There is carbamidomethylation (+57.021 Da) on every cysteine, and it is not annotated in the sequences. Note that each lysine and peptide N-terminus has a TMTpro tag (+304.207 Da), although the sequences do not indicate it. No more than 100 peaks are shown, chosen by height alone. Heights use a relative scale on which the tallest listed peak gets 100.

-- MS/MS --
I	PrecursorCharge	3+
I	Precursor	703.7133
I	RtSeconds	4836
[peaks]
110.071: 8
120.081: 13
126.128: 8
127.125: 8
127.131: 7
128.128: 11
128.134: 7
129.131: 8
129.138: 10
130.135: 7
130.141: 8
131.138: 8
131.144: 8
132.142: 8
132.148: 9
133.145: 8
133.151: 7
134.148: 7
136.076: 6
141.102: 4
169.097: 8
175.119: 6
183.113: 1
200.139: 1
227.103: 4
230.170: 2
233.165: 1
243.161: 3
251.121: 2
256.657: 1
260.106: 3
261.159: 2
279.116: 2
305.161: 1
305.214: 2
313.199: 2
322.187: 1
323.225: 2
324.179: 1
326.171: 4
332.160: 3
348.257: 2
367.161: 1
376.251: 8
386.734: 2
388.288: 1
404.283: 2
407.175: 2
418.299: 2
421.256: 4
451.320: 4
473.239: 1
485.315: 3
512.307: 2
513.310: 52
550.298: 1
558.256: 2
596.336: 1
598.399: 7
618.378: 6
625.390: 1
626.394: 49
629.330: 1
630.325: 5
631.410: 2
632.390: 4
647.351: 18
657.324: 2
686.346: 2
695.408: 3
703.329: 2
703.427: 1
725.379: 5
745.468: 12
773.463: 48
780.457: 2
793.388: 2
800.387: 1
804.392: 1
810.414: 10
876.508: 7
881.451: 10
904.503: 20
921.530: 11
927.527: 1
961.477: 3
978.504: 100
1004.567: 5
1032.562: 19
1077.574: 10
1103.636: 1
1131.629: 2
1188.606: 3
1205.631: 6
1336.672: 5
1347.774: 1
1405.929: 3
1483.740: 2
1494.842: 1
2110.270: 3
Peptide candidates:
  AHLFMQVPAYPEVFR (99%)
Error: -1.0 ppm | Matched intensity: 89% | Cleavages seen: 14 of 14 | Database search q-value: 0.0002 | Protein match: Pleckstrin homology domain containing A6 (Plekha6, A0A8I6AI30) | Taxon: Rattus norvegicus | Measured neutral mass: 2108.118 Da | Residues whose order the peaks leave open: none
Peak identities: 978.504 -> y8; 513.310 -> b2; 626.394 -> b3; 773.463 -> b4; 904.503 -> b5; 1032.562 -> b6; 647.351 -> y5; 120.081 -> immonium F; 745.468 -> a4; 128.128 -> tag reporter; 881.451 -> y7; 1077.574 -> y9; 129.138 -> tag reporter; 810.414 -> y6; 132.148 -> tag reporter; 110.071 -> immonium H; 131.144 -> tag reporter; 169.097 -> int PA; 130.141 -> tag reporter; 127.125 -> tag reporter; 126.128 -> tag reporter; 133.145 -> tag reporter; 376.251 -> b1; 129.131 -> tag reporter; 131.138 -> tag reporter; 132.142 -> tag reporter; 127.131 -> tag reporter; 598.399 -> a3; 133.151 -> tag reporter; 128.134 -> tag reporter; 134.148 -> tag reporter; 130.135 -> tag reporter; 876.508 -> a5; 1205.631 -> y10; 136.076 -> immonium Y; 175.119 -> y1; 630.325 -> y5-NH3; 1004.567 -> a6; 1336.672 -> y11; 141.102 -> int PA-CO; 326.171 -> int PEV; 421.256 -> y3; 227.103 -> int PE; 961.477 -> y8-NH3; 260.106 -> int MQ; 332.160 -> int PAY; 485.315 -> a2; 1188.606 -> y10-NH3; 305.214 -> intact tag; 1131.629 -> b7; 657.324 -> int PAYPEV; 251.121 -> int FM-CO; 1483.740 -> y12; 348.257 -> a1; 407.175 -> int FMQ; 793.388 -> y6-NH3; 558.256 -> int PAYPE; 261.159 -> int LF; 279.116 -> int FM; 305.161 -> y2-NH3; 322.187 -> y2; 473.239 -> int PEVF; 550.298 -> y4; 1103.636 -> a7; 233.165 -> int LF-CO; 324.179 -> y5++

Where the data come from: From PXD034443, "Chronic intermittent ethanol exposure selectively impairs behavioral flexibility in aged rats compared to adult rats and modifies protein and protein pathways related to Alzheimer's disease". The sample is from Rattus norvegicus. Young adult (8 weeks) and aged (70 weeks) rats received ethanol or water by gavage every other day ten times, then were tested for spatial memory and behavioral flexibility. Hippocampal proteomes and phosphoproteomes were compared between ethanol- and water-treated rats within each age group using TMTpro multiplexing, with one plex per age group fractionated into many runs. The sample: material: hippocampus; time: young adult (8 weeks old at start); tmt mix: ethanol gavage and water gavage rats; fraction: 17. Digestion enzyme: trypsin. These spectra were measured on Q Exactive HF.